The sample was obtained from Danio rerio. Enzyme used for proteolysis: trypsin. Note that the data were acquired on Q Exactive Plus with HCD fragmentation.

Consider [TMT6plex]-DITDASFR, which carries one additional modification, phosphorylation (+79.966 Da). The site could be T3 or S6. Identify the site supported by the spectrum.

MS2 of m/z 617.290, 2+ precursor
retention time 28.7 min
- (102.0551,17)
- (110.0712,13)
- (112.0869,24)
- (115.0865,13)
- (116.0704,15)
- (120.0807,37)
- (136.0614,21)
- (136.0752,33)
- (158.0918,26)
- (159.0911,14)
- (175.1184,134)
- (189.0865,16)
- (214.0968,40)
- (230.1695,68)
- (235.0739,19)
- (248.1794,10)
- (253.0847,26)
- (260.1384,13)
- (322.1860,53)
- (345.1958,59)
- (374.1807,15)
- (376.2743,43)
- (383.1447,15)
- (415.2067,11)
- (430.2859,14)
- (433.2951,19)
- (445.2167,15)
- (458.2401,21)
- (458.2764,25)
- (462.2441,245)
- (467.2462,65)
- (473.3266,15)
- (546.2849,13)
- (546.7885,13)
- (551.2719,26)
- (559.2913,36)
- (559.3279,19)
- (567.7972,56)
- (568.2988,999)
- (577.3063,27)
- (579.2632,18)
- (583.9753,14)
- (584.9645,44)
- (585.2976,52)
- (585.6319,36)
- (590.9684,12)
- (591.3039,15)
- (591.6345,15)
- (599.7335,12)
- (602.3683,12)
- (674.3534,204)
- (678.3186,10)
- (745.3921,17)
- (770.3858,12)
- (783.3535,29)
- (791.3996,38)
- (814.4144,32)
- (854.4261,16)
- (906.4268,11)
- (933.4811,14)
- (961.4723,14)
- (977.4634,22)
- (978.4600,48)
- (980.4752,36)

Checked against b_3+ at 559.3279, b_4+ at 674.3534 and b_5+ at 745.3921: S6 fits, no fit for T3. Site = S6; peptide = [TMT6plex]-DITDAS[Phospho]FR.

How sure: 99%
Explained peaks: 175.1184 y_1+ | 322.1860 y_2+ | 345.1958 b_1+ | 458.2764 b_2+ | 559.3279 b_3+ | 674.3534 b_4+ | 745.3921 b_5+ | 158.0918 y_1-NH3+ | 462.2441 y_4-H3PO4+ | 678.3186 y_6-H3PO4+ | 791.3996 y_7-H3PO4+ | 814.4144 b_6-H3PO4+ | 961.4723 b_7-H3PO4+ | 430.2859 a_2+ | 568.2988 precursor-H3PO4++ | 112.0869 imm R-NH3 | 120.0807 imm F | 230.1695 intact tag